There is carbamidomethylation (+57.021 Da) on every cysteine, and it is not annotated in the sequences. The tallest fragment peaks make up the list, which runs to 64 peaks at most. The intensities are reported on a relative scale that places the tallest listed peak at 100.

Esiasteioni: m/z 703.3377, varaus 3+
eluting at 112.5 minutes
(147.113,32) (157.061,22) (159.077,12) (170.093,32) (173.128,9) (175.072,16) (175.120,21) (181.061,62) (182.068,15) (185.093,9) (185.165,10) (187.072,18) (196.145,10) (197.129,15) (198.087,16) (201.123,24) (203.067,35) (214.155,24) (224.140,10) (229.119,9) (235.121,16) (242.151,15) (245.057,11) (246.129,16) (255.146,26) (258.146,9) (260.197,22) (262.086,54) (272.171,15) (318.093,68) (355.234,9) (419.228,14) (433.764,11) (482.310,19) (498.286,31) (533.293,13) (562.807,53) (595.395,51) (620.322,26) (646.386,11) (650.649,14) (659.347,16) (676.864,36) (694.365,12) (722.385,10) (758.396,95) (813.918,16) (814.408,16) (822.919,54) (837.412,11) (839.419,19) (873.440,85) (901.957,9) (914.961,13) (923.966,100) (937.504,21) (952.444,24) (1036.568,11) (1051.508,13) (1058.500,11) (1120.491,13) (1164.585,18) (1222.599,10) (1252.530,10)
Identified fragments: 147.113 y1; 260.197 y2; 533.293 y5; 937.504 y8; 1036.568 y9; 659.347 y12++; 839.419 y15++; 203.067 b2; 318.093 b3; 258.146 y5-H2O++; 175.072 a2
First choice: SDDLCLSSGHVYQIGSELK
Est. probability: 0.99
Precursor error: +1.0 ppm
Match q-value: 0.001
From protein: Polypeptide N-acetylgalactosaminyltransferase 3 (gly-3, P34678)
Taxon: Caenorhabditis elegans
Observed mass: 2106.991 Da
Order taken from the database: S1-D2, C5-S7, S8-H10, Y12-I14, G15-E17

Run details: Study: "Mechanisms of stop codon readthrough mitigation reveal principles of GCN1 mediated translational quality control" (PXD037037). Species in the dataset: Caenorhabditis elegans and Homo sapiens. The protease here was trypsin. For these measurements the instrument was Q Exactive HF and fragmentation was done by HCD.